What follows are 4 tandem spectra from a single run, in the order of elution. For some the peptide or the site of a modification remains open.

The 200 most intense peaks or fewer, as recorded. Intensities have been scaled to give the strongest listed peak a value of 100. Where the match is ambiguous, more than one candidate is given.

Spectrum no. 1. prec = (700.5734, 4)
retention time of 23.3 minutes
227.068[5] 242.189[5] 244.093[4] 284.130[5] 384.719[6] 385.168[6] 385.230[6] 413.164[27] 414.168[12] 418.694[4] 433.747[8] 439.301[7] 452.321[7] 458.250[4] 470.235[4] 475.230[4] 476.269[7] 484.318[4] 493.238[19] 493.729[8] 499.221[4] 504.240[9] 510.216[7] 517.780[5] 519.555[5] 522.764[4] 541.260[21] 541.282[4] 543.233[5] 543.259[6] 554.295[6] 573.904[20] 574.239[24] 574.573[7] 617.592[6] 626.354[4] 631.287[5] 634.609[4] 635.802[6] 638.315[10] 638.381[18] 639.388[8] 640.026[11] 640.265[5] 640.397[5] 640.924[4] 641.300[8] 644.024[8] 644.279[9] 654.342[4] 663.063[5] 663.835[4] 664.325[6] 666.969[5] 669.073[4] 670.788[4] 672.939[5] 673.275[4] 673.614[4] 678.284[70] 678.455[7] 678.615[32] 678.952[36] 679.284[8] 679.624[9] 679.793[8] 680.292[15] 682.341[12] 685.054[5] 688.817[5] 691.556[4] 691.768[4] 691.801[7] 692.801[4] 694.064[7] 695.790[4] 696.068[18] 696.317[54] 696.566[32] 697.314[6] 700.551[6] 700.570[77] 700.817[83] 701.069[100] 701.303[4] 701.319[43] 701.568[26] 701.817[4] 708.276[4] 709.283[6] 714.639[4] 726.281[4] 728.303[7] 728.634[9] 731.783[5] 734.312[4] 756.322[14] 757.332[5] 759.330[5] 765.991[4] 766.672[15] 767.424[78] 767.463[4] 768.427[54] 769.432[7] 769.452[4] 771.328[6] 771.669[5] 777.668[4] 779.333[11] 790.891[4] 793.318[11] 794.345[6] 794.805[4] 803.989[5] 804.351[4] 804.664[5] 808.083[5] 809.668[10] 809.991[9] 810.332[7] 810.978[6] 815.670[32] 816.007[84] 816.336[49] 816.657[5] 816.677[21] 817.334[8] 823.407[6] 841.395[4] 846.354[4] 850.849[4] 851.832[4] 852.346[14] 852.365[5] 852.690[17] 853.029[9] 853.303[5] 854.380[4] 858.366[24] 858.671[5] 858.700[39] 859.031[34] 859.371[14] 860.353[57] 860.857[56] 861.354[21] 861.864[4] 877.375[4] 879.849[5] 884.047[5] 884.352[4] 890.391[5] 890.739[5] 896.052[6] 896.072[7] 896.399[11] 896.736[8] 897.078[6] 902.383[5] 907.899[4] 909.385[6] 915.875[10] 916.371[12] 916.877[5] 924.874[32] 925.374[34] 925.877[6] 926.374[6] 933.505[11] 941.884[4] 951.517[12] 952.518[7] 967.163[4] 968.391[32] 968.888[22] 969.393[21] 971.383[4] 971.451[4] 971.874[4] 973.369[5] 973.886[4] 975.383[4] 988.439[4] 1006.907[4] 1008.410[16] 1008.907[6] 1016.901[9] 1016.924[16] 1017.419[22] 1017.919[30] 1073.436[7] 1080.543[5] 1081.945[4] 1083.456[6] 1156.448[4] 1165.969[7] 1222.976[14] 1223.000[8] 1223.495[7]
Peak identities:
| m/z | ion |
|---|---|
| 227.07 | internal-D(-h2o)E |
| 244.09 | y2-H2O |
| 413.16 | internal-PGEE |
| 414.17 | internal-PGEE isotope |
| 452.32 | b4 |
| 476.27 | b9^2+ |
| 493.24 | y8^2+ |
| 504.24 | y4 |
| 510.22 | internal-PGEEP |
| 519.56 | y13^3+ |
| 573.90 | y14^3+ |
| 574.24 | y14^3+ isotope |
| 574.57 | y14^3+ 2nd isotope |
| 638.38 | b6 |
| 639.39 | b6 isotope |
| 640.40 | b6 2nd isotope |
| 641.30 | y5 |
| 644.02 | y22^4+ |
| 644.28 | y22^4+ isotope |
| 663.84 | b12-H2O^2+ |
| 664.33 | b12-NH3^2+ |
| 670.79 | y11-H2O^2+ |
| 678.28 | y17^3+ |
| 678.62 | y17^3+ isotope |
| 678.95 | y17^3+ 2nd isotope |
| 679.28 | y17^3+ 3rd isotope |
| 679.79 | y11^2+ |
| 696.07 | prec-H2O^4+ |
| 696.32 | prec-NH3^4+ |
| 696.57 | prec-NH3^4+ isotope |
| 700.57 | prec^4+ |
| 700.82 | prec^4+ isotope |
| 701.07 | prec^4+ 2nd isotope |
| 701.32 | prec^4+ 3rd isotope |
| 728.30 | y12^2+ |
| 756.32 | y6 |
| 757.33 | y6 isotope |
| 767.42 | b7 |
| 768.43 | b7 isotope |
| 769.43 | b7 2nd isotope |
| 815.67 | y21^3+ |
| 816.01 | y21^3+ isotope |
| 816.34 | y21^3+ 2nd isotope |
| 816.68 | y21^3+ 3rd isotope |
| 841.40 | b15-H2O^2+ |
| 851.83 | y14-NH3^2+ |
| 858.37 | y22^3+ |
| 858.70 | y22^3+ isotope |
| 859.03 | y22^3+ 2nd isotope |
| 859.37 | y22^3+ 3rd isotope |
| 860.35 | y14^2+ |
| 860.86 | y14^2+ isotope |
| 861.35 | y14^2+ 2nd isotope |
| 896.07 | y23^3+ |
| 896.40 | y23^3+ isotope |
| 896.74 | y23^3+ 2nd isotope |
| 897.08 | y23^3+ 3rd isotope |
| 907.90 | b16^2+ |
| 915.88 | y15-H2O^2+ |
| 916.37 | y15-NH3^2+ |
| 916.88 | y15-NH3^2+ isotope |
| 924.87 | y15^2+ |
| 925.37 | y15^2+ isotope |
| 925.88 | y15^2+ 2nd isotope |
| 926.37 | y15^2+ 3rd isotope |
| 933.51 | b9-H2O |
| 951.52 | b9 |
| 952.52 | b9 isotope |
| 968.39 | y16^2+ |
| 968.89 | y16^2+ isotope |
| 969.39 | y16^2+ 2nd isotope |
| 1008.41 | y17-NH3^2+ |
| 1008.91 | y17-NH3^2+ isotope |
| 1016.92 | y17^2+ |
| 1017.42 | y17^2+ isotope |
| 1017.92 | y17^2+ 2nd isotope |
| 1080.54 | b10 |
| 1083.46 | y9-NH3 |
| 1165.97 | y20-NH3^2+ |
| 1223.00 | y21^2+ |
| 1223.50 | y21^2+ isotope |
Proposed peptides:
1. LLKPGEEPSEYTD(-h2o)EEDTKDHNKQD	possible
2. LLKPGEEPSEYT(-h2o)DEEDTKDHNKQD	unlikely
3. LLKPGEEPSEYTDE(-h2o)EDTKDHNKQD	unlikely
4. LLKPGEEPSEYTDEE(-h2o)DTKDHNKQD	unlikely
The site of the modification is ambiguous.

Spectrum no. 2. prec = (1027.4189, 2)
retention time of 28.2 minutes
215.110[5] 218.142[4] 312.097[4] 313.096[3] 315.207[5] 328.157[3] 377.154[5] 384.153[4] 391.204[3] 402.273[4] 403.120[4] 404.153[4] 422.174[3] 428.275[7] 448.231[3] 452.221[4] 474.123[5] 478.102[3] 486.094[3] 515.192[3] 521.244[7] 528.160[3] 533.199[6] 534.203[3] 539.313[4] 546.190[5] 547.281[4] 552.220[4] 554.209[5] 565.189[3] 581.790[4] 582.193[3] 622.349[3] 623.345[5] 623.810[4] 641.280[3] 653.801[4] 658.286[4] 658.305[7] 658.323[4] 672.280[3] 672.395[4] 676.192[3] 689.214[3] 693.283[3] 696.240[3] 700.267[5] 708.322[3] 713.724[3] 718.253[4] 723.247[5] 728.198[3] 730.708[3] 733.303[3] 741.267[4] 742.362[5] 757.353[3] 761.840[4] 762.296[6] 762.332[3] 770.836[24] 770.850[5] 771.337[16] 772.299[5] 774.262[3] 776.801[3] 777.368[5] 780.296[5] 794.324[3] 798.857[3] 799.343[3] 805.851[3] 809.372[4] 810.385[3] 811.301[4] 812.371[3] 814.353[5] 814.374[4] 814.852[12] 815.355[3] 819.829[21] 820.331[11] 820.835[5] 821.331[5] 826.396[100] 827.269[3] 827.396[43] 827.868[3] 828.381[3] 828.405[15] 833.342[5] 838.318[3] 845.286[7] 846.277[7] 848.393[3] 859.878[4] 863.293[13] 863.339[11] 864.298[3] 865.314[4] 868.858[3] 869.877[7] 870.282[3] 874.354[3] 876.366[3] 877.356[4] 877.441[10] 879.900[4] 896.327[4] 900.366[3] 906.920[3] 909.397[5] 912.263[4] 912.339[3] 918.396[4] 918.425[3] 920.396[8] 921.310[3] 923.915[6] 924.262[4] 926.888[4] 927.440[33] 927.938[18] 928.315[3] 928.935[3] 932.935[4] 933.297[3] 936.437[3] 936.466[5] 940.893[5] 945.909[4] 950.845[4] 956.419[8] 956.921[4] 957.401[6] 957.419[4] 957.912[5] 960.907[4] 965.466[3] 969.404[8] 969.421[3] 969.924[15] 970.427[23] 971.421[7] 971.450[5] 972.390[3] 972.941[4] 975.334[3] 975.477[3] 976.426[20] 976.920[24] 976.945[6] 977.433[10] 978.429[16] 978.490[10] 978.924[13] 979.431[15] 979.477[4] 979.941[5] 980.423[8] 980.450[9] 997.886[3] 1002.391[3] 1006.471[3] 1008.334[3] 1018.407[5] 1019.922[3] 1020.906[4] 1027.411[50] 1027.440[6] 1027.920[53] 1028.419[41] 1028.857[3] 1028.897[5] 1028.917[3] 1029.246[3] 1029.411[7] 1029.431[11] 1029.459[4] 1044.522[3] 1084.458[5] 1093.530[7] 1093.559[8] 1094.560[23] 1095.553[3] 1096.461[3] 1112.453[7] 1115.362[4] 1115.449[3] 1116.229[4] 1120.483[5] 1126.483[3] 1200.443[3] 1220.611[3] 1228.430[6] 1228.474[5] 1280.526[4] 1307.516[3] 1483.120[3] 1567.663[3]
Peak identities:
| m/z | ion |
|---|---|
| 515.19 | b5-H2O |
| 521.24 | y4 |
| 533.20 | b5 |
| 534.20 | b5 isotope |
| 547.28 | y10^2+ |
| 581.79 | y11-H3PO4^2+ |
| 641.28 | y5-NH3 |
| 658.31 | y5 |
| 676.19 | b6-NH3 |
| 809.37 | y7-NH3 |
| 826.40 | y7 |
| 827.40 | y7 isotope |
| 828.41 | y7 2nd isotope |
| 863.29 | b8-H3PO4 |
| 864.30 | b8-H3PO4 isotope |
| 868.86 | y15^2+ |
| 978.43 | prec-H3PO4^2+ |
| 978.49 | y9-H2O |
| 978.92 | prec-H3PO4^2+ isotope |
| 979.43 | prec-H3PO4^2+ 2nd isotope |
| 979.48 | y9-NH3 |
| 979.94 | prec-H3PO4^2+ 3rd isotope |
| 1018.41 | prec-H2O^2+ |
| 1027.41 | prec^2+ |
| 1027.92 | prec^2+ isotope |
| 1028.42 | prec^2+ 2nd isotope |
| 1028.92 | prec^2+ 3rd isotope |
| 1093.56 | y10 |
| 1115.36 | b10 |
| 1200.44 | a11 |
| 1228.43 | b11 |
Proposed peptides:
1. MADSQC(cam)TS(ph)PGIPAHMQSR	possible

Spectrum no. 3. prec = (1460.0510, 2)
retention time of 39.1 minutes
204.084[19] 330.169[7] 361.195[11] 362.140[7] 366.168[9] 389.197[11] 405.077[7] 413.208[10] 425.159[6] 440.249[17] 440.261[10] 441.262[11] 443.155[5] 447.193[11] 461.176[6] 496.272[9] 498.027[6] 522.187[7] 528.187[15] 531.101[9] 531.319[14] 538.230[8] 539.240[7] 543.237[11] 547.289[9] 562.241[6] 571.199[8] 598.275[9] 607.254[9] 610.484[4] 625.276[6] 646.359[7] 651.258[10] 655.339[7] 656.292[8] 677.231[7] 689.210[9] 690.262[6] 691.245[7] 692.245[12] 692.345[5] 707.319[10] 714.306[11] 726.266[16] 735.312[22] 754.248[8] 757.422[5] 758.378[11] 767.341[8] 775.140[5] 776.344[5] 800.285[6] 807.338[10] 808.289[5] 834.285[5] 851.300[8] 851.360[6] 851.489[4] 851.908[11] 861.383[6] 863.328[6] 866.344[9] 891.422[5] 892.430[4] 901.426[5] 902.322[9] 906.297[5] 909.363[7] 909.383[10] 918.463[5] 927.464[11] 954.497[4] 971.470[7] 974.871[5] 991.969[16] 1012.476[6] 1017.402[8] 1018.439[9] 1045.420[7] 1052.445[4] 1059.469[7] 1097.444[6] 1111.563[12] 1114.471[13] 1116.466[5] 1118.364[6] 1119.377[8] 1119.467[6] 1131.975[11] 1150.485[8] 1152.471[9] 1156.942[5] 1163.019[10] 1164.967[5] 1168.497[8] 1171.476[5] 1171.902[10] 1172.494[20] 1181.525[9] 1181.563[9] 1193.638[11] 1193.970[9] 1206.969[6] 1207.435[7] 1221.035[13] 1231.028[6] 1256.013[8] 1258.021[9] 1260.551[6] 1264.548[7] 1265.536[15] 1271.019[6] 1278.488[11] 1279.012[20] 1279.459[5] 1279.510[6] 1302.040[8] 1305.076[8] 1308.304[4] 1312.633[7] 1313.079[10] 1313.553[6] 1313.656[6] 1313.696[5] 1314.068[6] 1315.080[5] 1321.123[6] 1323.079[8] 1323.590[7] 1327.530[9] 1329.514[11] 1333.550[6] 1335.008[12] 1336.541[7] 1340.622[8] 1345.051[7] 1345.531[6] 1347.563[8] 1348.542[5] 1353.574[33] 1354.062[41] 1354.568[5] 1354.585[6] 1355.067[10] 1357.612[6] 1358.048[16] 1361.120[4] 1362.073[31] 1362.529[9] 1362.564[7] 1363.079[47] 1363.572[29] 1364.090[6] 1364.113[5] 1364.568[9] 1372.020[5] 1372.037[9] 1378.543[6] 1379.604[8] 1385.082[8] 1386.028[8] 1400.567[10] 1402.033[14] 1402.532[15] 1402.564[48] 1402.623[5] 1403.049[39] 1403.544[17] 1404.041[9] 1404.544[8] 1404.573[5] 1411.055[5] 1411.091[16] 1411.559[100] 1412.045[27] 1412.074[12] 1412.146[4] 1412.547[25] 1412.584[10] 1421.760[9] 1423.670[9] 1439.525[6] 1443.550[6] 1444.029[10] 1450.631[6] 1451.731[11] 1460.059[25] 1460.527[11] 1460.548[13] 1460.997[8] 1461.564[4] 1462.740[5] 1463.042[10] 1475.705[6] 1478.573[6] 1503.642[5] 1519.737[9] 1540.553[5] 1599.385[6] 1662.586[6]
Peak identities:
| m/z | ion |
|---|---|
| 440.26 | b4-H3PO4 |
| 538.23 | b4 |
| 607.25 | b5-H2O |
| 655.34 | b6-H3PO4 |
| 726.27 | y6 |
| 735.31 | b6-H2O |
| 863.33 | y7 |
| 902.32 | y8-H2O |
| 909.38 | b8-H3PO4 |
| 1017.40 | y9 |
| 1114.47 | y10 |
| 1118.36 | b9-H2O |
| 1119.38 | b9-NH3 |
| 1171.48 | y11 |
| 1278.49 | b24-H3PO4^2+ |
| 1327.53 | b24^2+ |
| 1362.53 | b25-NH3^2+ |
| 1411.09 | prec-H3PO4^2+ |
Proposed peptides:
1. S(ph)RTLSQSS(ph)ESGTLSS(ph)GPPGHTMEVSC(cam)	unlikely
2. S(ph)RTLSQSS(ph)ESGTLS(ph)SGPPGHTMEVSC(cam)	unlikely
3. S(ph)RTLS(ph)QS(ph)SESGTLSSGPPGHTMEVSC(cam)	unlikely
4. S(ph)RTLSQS(ph)SESGTLSS(ph)GPPGHTMEVSC(cam)	unlikely
The site of the modification is ambiguous.

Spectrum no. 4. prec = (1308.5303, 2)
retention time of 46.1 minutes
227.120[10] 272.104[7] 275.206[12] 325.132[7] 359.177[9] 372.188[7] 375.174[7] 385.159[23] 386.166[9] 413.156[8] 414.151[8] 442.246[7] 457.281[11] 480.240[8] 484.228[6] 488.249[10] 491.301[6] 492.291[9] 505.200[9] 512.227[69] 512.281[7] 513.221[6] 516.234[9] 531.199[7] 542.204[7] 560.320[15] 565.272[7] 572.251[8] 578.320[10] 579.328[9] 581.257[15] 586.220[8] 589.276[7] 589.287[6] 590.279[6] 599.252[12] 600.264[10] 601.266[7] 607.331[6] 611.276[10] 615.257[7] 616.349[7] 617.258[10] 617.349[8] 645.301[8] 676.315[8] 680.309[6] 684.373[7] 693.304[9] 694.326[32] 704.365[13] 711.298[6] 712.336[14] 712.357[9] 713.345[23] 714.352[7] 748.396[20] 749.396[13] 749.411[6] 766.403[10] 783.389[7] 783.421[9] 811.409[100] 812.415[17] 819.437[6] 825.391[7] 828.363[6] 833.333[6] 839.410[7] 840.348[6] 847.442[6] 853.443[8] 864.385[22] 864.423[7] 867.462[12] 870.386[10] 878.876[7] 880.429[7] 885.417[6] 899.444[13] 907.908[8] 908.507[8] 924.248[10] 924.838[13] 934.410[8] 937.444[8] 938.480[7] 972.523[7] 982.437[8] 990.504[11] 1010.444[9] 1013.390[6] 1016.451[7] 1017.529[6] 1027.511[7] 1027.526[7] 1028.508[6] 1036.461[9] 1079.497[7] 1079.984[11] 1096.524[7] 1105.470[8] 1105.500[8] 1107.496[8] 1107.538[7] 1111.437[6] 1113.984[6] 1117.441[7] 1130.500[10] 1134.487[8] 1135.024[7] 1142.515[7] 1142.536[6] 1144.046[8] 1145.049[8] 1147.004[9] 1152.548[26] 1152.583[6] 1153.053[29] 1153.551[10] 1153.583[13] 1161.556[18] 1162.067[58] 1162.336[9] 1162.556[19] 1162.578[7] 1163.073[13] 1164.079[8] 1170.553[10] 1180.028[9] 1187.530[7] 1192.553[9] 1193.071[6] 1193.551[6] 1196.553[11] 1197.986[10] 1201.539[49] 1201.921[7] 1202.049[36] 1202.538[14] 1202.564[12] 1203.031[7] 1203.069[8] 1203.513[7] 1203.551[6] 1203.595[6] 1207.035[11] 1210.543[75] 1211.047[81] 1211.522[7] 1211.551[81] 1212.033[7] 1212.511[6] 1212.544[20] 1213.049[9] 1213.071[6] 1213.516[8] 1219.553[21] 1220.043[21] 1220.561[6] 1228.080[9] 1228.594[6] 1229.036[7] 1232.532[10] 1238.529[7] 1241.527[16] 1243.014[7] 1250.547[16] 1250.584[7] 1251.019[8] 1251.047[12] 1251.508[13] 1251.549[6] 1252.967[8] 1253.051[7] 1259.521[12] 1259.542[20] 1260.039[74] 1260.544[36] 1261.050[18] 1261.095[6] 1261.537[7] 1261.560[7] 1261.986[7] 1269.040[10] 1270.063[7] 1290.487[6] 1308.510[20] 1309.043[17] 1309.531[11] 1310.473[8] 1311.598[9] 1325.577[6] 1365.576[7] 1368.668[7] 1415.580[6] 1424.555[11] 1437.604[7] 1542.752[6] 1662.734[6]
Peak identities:
| m/z | ion |
|---|---|
| 275.21 | y2 |
| 413.16 | b4 |
| 484.23 | a5 |
| 491.30 | y4-H3PO4 |
| 512.23 | b5 |
| 572.25 | y4-NH3 |
| 578.32 | y5-H3PO4 |
| 581.26 | b6-H2O |
| 589.28 | y4 |
| 599.25 | b6 |
| 676.32 | y5 |
| 694.33 | b7-H2O |
| 712.34 | b7 |
| 766.40 | y7-H3PO4 |
| 811.41 | b8 |
| 812.42 | b8 isotope |
| 864.39 | y7 |
| 867.46 | y8-H3PO4 |
| 880.43 | b9-H2O |
| 937.44 | b10-H2O |
| 938.48 | y9-H3PO4 |
| 1036.46 | y9 |
| 1105.50 | y10-H3PO4 |
| 1152.55 | b13-H2O |
| 1153.55 | b13-H2O isotope |
| 1170.55 | b13 |
| 1259.54 | prec-H3PO4^2+ |
Proposed peptides:
1. HGSMVSLVSGASGY(ph)S(ph)ATSTSS(ph)FKK	possible
2. HGSMVSLVS(ph)GASGYS(ph)ATSTSS(ph)FKK	unlikely
The site of the modification is ambiguous.

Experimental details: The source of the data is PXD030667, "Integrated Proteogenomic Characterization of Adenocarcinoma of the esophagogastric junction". The specimen is from Homo sapiens. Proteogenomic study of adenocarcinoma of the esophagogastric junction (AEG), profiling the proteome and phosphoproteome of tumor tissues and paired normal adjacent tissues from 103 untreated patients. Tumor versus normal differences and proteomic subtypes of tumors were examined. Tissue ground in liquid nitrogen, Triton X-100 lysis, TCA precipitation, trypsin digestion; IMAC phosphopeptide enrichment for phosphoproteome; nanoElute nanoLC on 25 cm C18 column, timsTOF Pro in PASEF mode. The peptides result from digestion with trypsin.